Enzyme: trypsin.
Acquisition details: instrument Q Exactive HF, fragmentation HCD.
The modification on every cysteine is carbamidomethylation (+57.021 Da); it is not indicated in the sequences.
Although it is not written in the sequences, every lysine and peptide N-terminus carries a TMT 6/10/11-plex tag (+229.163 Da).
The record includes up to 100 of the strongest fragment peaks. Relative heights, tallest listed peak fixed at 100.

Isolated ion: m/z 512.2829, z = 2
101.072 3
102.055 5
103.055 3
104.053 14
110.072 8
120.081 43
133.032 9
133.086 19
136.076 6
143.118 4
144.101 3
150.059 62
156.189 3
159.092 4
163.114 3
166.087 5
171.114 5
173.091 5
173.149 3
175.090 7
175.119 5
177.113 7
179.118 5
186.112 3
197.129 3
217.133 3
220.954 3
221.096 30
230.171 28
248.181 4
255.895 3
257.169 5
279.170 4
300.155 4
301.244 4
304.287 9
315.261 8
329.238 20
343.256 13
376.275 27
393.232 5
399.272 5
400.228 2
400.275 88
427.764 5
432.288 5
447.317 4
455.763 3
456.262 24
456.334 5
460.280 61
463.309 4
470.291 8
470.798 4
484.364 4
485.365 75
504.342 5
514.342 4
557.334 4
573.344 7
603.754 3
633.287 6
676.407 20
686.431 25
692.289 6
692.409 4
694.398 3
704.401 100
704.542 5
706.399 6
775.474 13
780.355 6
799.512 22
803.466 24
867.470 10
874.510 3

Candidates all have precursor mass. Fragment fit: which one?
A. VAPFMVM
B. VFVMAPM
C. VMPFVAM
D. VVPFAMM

(C)
b and y ions that find a matching peak: 4 for A, 3 for B, 8 for C and 3 for D.

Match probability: 98%
Fragment matches:
* 104.053 = immonium M
* 120.081 = immonium F
* 150.059 = y1
* 221.096 = y2
* 230.171 = whole tag
* 301.244 = a1
* 329.238 = b1
* 432.288 = a2
* 460.280 = b2
* 557.334 = b3
* 676.407 = a4
* 704.401 = b4
* 775.474 = a5
* 803.466 = b5
* 874.510 = b6